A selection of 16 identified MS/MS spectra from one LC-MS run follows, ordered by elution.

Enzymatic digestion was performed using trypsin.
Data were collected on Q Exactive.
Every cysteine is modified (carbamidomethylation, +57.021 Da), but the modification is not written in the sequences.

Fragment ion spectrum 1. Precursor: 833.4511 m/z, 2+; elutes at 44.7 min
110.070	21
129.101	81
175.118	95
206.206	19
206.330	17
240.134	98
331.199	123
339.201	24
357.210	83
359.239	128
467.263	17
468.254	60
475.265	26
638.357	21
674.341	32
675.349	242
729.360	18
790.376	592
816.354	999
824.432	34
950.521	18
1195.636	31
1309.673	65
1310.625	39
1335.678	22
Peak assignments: 331.199: y3+, 468.254: y4+, 638.357: y6+, 1195.636: y12+, 1309.673: y13+, 357.210: b3+, 1335.678: b13+, 129.101: y1-H2O+, 467.263: y9-NH3++, 240.134: b2-H2O+, 339.201: b3-H2O+, 824.432: prec-H2O++, 110.070: Imm-H
Best candidate: EKVNGSTVNVGIHPSK, 90%
Backbone bonds with an ion: 5 of 15 | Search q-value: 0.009 | Neutral mass: 1664.888 Da

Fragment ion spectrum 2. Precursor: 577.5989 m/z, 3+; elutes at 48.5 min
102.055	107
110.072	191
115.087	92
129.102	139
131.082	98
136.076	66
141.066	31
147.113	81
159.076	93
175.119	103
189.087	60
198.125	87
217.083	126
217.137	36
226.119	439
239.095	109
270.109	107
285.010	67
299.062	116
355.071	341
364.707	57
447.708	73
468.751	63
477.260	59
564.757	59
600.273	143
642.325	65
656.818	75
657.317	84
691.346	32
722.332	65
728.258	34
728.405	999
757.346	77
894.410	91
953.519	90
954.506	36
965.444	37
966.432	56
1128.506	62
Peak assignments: 147.113: y1+, 642.325: y5+, 757.346: y6+, 894.410: y7+, 447.708: y7++, 965.444: y8+, 1128.506: y9+, 564.757: y9++, 600.273: y10++, 656.818: y11++, 722.332: y12++, 159.076: b2+, 129.102: y1-H2O+, 141.066: b2-H2O+, 270.109: b3-H2O+, 131.082: a2+, 102.055: Imm-E, 110.072: Imm-H, 136.076: Imm-Y, 657.317: y11++ isotope
Best candidate: ASEMLAYAHDTQHEK, 99%
Backbone bonds with an ion: 10 of 14 | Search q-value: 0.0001 | Neutral mass: 1729.775 Da

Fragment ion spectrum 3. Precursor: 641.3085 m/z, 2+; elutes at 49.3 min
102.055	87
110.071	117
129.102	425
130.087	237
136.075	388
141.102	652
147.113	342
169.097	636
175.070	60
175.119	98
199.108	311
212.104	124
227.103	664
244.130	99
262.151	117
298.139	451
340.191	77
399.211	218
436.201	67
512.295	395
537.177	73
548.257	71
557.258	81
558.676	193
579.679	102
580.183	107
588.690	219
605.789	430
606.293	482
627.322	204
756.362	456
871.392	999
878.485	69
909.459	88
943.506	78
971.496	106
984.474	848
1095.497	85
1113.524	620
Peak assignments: 175.119: y1+, 262.151: y2+, 399.211: y3+, 512.295: y4+, 627.322: y5+, 756.362: y6+, 871.392: y7+, 436.201: y7++, 984.474: y8+, 1113.524: y9+, 557.258: y9++, 605.789: y10++, 169.097: b2+, 298.139: b3+, 1095.497: y9-H2O+, 548.257: y9-H2O++, 141.102: a2+, 199.108: int PE-CO, 227.103: int PE, 102.055: Imm-E, 110.071: Imm-H, 606.293: y10++ isotope
Best candidate: APEIDEDLHSR, 99%
Backbone bonds with an ion: 10 of 10 | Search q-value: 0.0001 | Neutral mass: 1280.602 Da

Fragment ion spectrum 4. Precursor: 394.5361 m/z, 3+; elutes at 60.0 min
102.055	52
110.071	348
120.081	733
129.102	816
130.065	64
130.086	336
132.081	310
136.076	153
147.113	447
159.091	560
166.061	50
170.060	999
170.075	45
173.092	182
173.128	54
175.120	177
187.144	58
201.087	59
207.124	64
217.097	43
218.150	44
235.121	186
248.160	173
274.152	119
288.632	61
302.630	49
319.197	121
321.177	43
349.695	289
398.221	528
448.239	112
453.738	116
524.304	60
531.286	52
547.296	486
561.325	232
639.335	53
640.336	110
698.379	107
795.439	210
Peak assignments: 147.113: y1+, 218.150: y2+, 319.197: y3+, 448.239: y4+, 561.325: y5+, 698.379: y6+, 349.695: y6++, 795.439: y7+, 398.221: y7++, 129.102: y1-H2O+, 130.086: y1-NH3+, 453.738: y8-H2O++, 102.055: Imm-E, 110.071: Imm-H, 159.091: Imm-W
Best candidate: WAEPHIETAK, 99%
Backbone bonds with an ion: 7 of 9 | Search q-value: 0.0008 | Neutral mass: 1180.586 Da

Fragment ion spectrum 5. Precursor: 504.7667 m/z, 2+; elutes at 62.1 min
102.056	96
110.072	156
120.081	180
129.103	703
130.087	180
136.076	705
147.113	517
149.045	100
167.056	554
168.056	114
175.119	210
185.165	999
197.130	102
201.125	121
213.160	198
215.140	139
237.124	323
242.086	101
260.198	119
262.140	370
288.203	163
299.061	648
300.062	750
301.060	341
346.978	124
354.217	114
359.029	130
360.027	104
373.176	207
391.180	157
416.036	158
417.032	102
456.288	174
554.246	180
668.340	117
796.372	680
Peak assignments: 147.113: y1+, 262.140: y2+, 391.180: y3+, 554.246: y4+, 796.372: y6+, 213.160: b2+, 129.103: y1-H2O+, 130.087: y1-NH3+, 373.176: y3-H2O+, 185.165: a2+, 102.056: Imm-E, 136.076: Imm-Y
Best candidate: LVEIYEDK, 98%
Backbone bonds with an ion: 5 of 7 | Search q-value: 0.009 | Neutral mass: 1007.519 Da

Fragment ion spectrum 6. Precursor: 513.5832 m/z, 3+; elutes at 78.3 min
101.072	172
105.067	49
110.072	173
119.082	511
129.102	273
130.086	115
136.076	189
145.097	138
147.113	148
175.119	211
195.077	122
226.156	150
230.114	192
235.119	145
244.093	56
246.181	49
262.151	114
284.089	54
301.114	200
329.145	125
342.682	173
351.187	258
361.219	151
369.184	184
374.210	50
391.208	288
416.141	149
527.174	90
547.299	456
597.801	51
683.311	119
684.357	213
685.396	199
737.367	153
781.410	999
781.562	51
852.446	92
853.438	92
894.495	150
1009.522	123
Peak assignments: 175.119: y1+, 262.151: y2+, 361.219: y3+, 547.299: y4+, 684.357: y5+, 342.682: y5++, 781.410: y6+, 391.208: y6++, 894.495: y7+, 1009.522: y8+, 597.801: y10++, 230.114: b2+, 235.119: int PH, 244.093: int QD, 301.114: int QDG, 416.141: int DGQD, 101.072: Imm-Q, 110.072: Imm-H
Best candidate: TQDGQDLPHWVSR, 99%
Backbone bonds with an ion: 10 of 12 | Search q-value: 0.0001 | Neutral mass: 1537.728 Da

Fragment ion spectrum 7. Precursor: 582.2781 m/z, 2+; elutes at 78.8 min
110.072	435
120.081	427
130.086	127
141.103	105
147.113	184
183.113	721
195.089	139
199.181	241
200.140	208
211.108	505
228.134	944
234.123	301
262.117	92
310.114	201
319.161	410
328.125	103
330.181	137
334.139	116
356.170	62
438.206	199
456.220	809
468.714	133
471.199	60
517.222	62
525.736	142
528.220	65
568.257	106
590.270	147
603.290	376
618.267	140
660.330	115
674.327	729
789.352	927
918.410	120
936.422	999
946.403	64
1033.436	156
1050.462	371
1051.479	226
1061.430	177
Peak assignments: 147.113: y1+, 319.161: y3+, 456.220: y4+, 603.290: y5+, 674.327: y6+, 789.352: y7+, 936.422: y8+, 468.714: y8++, 1050.462: y9+, 525.736: y9++, 228.134: b2+, 130.086: y1-NH3+, 438.206: y4-H2O+, 918.410: y8-H2O+, 1033.436: y9-NH3+, 517.222: y9-NH3++, 211.108: b2-NH3+, 200.140: a2+, 195.089: int HG, 234.123: int NF-CO, 262.117: int NF, 310.114: int HGD, 334.139: int FDA, 356.170: int AFH, 471.199: int DAFH, 110.072: Imm-H, 120.081: Imm-F
Best candidate: LNFDAFHGDK, 99%
Backbone bonds with an ion: 8 of 9 | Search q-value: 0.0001 | Neutral mass: 1162.542 Da

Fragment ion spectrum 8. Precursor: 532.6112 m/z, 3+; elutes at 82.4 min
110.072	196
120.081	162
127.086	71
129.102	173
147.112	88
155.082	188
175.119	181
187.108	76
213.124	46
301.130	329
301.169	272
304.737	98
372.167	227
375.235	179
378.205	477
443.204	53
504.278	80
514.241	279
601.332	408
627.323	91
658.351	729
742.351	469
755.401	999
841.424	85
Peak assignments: 175.119: y1+, 375.235: y3+, 504.278: y4+, 601.332: y5+, 301.169: y5++, 658.351: y6+, 755.401: y7+, 378.205: y7++, 301.130: b2+, 372.167: b3+, 443.204: b4+, 514.241: b5+, 627.323: b6+, 742.351: b7+, 841.424: b8+, 127.086: int PG-CO, 155.082: int PG, 110.072: Imm-H
Best candidate: YHAAAIDVPGPEVTR, 99%
Backbone bonds with an ion: 12 of 14 | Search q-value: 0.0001 | Neutral mass: 1594.812 Da

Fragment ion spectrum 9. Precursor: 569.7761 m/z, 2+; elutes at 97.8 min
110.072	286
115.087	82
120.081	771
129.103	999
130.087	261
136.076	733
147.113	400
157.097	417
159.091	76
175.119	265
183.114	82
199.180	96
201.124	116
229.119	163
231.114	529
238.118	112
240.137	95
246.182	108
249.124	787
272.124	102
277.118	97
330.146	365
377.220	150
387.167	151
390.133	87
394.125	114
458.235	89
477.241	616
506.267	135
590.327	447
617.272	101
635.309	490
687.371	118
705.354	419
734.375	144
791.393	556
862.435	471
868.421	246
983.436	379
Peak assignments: 147.113: y1+, 246.182: y2+, 377.220: y3+, 506.267: y4+, 635.309: y5+, 734.375: y6+, 791.393: y7+, 862.435: y8+, 277.118: b2+, 129.103: y1-H2O+, 130.087: y1-NH3+, 330.146: b3-H2O+, 387.167: b4-H2O+, 249.124: a2+, 157.097: int GV, 201.124: int VE-CO, 229.119: int VE, 231.114: int MV, 390.133: int EEM, 120.081: Imm-F
Best candidate: EFAGVEEMVK, 99%
Backbone bonds with an ion: 8 of 9 | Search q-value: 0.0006 | Neutral mass: 1137.538 Da

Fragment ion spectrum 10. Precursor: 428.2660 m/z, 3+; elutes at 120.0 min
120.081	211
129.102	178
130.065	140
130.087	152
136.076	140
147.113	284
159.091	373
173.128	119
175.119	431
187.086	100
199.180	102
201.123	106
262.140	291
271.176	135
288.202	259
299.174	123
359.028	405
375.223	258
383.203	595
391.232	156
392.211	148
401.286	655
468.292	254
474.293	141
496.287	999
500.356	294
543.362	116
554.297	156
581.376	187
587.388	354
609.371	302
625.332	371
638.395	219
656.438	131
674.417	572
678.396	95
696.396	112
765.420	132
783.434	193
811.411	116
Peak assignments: 175.119: y1+, 288.202: y2+, 401.286: y3+, 500.356: y4+, 587.388: y5+, 674.417: y6+, 383.203: b3+, 496.287: b4+, 609.371: b5+, 696.396: b6+, 783.434: b7+, 271.176: y2-NH3+, 678.396: b6-H2O+, 765.420: b7-H2O+, 468.292: a4+, 581.376: a5+, 173.128: int LS-CO, 201.123: int LS
Best candidate: RPELLSSVLLR, 99%
Backbone bonds with an ion: 8 of 10 | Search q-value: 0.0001 | Neutral mass: 1281.776 Da

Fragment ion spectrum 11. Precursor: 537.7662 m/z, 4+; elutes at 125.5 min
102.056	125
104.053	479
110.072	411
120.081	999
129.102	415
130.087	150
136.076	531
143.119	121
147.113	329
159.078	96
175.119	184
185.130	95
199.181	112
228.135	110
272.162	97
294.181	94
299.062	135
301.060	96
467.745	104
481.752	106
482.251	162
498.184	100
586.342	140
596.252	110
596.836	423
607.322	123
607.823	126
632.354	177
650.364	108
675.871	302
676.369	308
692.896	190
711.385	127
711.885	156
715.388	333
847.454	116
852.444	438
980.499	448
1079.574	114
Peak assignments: 147.113: y1+, 586.342: y4+, 715.388: y5+, 852.444: y6+, 980.499: y7+, 1079.574: y8+, 596.836: y9++, 632.354: y10++, 675.871: y11++, 711.385: y12++, 596.252: b5+, 129.102: y1-H2O+, 130.087: y1-NH3+, 481.752: y7-H2O++, 482.251: y7-NH3++, 159.078: int AS, 185.130: int AL, 228.135: int VQ, 272.162: int SAL, 102.056: Imm-E, 104.053: Imm-M, 110.072: Imm-H, 120.081: Imm-F, 136.076: Imm-Y, 676.369: y11++ isotope, 711.885: y12++ isotope
Best candidate: FNNYGMASALVQHEWRPK, 99%
Backbone bonds with an ion: 11 of 17 | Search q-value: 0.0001 | Neutral mass: 2147.036 Da

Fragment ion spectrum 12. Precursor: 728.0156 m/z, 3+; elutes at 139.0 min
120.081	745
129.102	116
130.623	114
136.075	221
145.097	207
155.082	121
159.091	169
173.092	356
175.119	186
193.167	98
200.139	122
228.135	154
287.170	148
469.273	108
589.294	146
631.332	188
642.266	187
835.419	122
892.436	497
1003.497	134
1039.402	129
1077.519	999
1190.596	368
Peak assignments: 175.119: y1+, 631.332: y5+, 835.419: y7+, 892.436: y8+, 1077.519: y10+, 1190.596: y11+, 173.092: b2+, 155.082: b2-H2O+, 145.097: a2+, 200.139: int NL-CO, 228.135: int NL, 120.081: Imm-F, 136.075: Imm-Y
Best candidate: ATDGFSDANLLGQGGFGYVHR, 90%
Backbone bonds with an ion: 7 of 20 | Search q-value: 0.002 | Neutral mass: 2181.025 Da

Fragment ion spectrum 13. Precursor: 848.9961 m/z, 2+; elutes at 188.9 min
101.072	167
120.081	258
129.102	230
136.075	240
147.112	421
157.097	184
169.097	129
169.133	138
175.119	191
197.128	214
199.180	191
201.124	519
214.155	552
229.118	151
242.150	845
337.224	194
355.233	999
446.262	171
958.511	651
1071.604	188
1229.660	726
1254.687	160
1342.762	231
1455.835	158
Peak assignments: 147.112: y1+, 446.262: y4+, 958.511: y9+, 1071.604: y10+, 1229.660: y12+, 1342.762: y13+, 1455.835: y14+, 242.150: b2+, 355.233: b3+, 129.102: y1-H2O+, 337.224: b3-H2O+, 101.072: a1+, 214.155: a2+, 201.124: int LD-CO, 229.118: int LD
Best candidate: QLLIGTIGDQVLALDK, 90%
Backbone bonds with an ion: 7 of 15 | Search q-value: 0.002 | Neutral mass: 1695.978 Da

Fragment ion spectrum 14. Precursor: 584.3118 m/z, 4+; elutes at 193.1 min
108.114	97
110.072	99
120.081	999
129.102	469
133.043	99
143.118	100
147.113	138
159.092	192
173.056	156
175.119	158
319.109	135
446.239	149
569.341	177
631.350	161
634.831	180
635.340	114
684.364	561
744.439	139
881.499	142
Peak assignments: 175.119: y1+, 446.239: y4+, 631.350: y6+, 744.439: y7+, 881.499: y8+, 634.831: y11++, 684.364: y12++, 110.072: Imm-H, 133.043: Imm-C(cam)
Best candidate: DPETLANLIVCNLHLGKPSSR, 90%
Backbone bonds with an ion: 7 of 20 | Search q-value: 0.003 | Neutral mass: 2333.218 Da

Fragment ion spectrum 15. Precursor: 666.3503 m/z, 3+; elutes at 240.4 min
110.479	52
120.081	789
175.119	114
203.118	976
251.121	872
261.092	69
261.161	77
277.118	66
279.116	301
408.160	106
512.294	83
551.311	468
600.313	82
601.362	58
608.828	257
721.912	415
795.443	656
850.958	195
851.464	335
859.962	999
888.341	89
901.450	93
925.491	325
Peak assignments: 175.119: y1+, 551.311: y9++, 608.828: y10++, 721.912: y12++, 795.443: y13++, 859.962: y14++, 925.491: y15++, 279.116: b2+, 408.160: b3+, 512.294: y4-NH3+, 600.313: y10-NH3++, 850.958: y14-H2O++, 851.464: y14-NH3++, 251.121: a2+, 261.092: int ME, 261.161: int FL, 277.118: int EF, 120.081: Imm-F
Best candidate: FMEFLIDMLSQLPTRR, 90%
Backbone bonds with an ion: 7 of 15 | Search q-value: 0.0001 | Neutral mass: 1996.029 Da

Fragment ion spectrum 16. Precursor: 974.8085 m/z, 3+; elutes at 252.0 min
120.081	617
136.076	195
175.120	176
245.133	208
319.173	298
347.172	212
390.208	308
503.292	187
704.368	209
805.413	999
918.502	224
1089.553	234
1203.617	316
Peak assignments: 175.120: y1+, 319.173: y3+, 390.208: y4+, 503.292: y5+, 704.368: y7+, 805.413: y8+, 918.502: y9+, 1089.553: y11+, 1203.617: y12+, 245.133: b2+, 347.172: int FAQ, 120.081: Imm-F, 136.076: Imm-Y
Best candidate: LMFAQFSELVNEFYNNGLTSNLAGSR, 90%
Backbone bonds with an ion: 10 of 25 | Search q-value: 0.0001 | Neutral mass: 2921.404 Da